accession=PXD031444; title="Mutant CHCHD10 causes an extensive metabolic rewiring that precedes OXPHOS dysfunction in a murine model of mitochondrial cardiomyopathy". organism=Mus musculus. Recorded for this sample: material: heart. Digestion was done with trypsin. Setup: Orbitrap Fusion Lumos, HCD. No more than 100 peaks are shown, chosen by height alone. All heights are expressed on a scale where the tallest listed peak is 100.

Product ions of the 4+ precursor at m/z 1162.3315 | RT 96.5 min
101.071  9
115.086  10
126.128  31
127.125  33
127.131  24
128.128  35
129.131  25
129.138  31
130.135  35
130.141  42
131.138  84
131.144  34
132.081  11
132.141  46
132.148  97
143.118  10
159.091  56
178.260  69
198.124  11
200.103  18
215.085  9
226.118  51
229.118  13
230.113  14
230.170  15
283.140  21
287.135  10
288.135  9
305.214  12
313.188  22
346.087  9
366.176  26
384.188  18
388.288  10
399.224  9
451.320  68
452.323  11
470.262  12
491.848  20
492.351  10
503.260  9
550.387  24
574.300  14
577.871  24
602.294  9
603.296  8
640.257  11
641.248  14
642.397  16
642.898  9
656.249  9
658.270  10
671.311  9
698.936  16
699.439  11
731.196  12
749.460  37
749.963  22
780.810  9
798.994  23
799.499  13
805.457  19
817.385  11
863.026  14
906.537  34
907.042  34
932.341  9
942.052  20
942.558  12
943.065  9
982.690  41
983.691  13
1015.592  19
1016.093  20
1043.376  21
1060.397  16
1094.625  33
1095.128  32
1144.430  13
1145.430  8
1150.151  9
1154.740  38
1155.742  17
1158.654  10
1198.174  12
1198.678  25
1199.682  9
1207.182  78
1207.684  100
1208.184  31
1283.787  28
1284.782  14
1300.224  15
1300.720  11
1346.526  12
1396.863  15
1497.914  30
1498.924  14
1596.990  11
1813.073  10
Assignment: QAIDDDC[Carbamidomethyl]NQTGQMTAGLLDWPQGTFASQVTLEGDK[TMTpro]VK[TMTpro]
Match probability: 99%
Alternative assignments: none close
Mods: carbamidomethylation on C7, a TMTpro tag on K35 and a TMTpro tag on K37 | Elemental formula: C187[13C]14H319N49[15N]4O68S2 | Precursor error: +0.9 ppm | Matched intensity: 86% | Bond coverage: 22 of 36 | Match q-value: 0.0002 | Precursor neutral mass: 4645.297 Da | Order not shown by the fragments: Q1-A2, C7-N8, T10-Q12, M13-D19, G23-T24, G33-D34
Fragment assignments: 1207.684 y17++ isotope; 132.148 reporter ion; 131.138 reporter ion; 1207.182 y17++; 451.320 y1; 159.091 imm W; 226.118 int(PQ); 132.141 reporter ion; 130.141 reporter ion; 982.690 y3; 1154.740 y5; 749.460 y8++; 128.128 reporter ion; 130.135 reporter ion; 131.144 reporter ion; 906.537 y11++; 907.042 y11++ isotope; 1094.625 y15++; 127.125 reporter ion; 1095.128 y15++ isotope; 129.138 reporter ion; 1208.184 y17++ 2nd isotope; 126.128 reporter ion; 1497.914 y8; 1283.787 y6; 129.131 reporter ion; 1198.678 y17-NH3++; 127.131 reporter ion; 550.387 y2; 577.871 y5++; 798.994 y9++; 749.963 y8++ isotope; 313.188 b3; 1043.376 b9-NH3; 283.140 int(PQG); 491.848 y3++; 942.052 y12++; 1016.093 y13++ isotope; 1015.592 y13++; 200.103 b2; 384.188 int(PQGT); 1155.742 y5 isotope; 698.936 y7++; 1060.397 b9; 642.397 y6++; 1396.863 y7; 1300.224 y18++; 230.113 int(QT); 1498.924 y8 isotope; 863.026 y10++; 1284.782 y6 isotope; 983.691 y3 isotope; 1144.430 b10-NH3; 799.499 y9++ isotope; 229.118 int(ID); 1198.174 y17-H2O++; 942.558 y12++ isotope; 1346.526 b12; 305.214 cleaved tag; 198.124 int(PQ-CO); 699.439 y7++ isotope; 640.257 b6-H2O; 1596.990 y9; 1300.720 y18++ isotope; 452.323 y1 isotope; 492.351 y3++ isotope; 658.270 b6; 1158.654 y16++; 287.135 int(QTG); 932.341 b8; 943.065 y12++ 2nd isotope; 399.224 int(GLLD); 1150.151 y16-NH3++; 101.071 a1; 602.294 int(PQGTFA); 642.898 y6++ isotope; 346.087 int(DDD); 1145.430 b10-NH3 isotope